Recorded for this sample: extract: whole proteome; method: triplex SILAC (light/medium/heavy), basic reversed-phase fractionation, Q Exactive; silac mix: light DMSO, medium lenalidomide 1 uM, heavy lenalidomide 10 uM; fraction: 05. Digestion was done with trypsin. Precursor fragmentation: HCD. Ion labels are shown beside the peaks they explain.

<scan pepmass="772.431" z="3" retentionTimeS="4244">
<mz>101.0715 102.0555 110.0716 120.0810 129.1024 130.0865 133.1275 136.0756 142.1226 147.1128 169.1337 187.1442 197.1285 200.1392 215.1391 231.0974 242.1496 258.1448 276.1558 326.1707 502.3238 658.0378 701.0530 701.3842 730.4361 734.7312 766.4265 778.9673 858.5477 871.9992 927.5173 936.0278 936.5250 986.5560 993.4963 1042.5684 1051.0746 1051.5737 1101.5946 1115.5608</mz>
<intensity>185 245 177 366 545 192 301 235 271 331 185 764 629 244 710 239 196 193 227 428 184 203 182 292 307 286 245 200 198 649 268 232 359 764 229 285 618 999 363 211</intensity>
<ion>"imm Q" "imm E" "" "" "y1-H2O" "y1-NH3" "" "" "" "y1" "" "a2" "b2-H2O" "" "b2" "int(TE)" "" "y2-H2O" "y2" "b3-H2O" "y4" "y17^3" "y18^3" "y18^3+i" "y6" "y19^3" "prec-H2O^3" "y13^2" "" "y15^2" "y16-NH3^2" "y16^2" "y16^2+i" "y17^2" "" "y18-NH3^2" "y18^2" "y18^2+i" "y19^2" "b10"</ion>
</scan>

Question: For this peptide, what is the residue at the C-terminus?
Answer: Residue: lysine (K).

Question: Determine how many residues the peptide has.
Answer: Residues: 20.

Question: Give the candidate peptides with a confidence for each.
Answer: {"LTETQGELKDLTQKVELLEK": "99%"}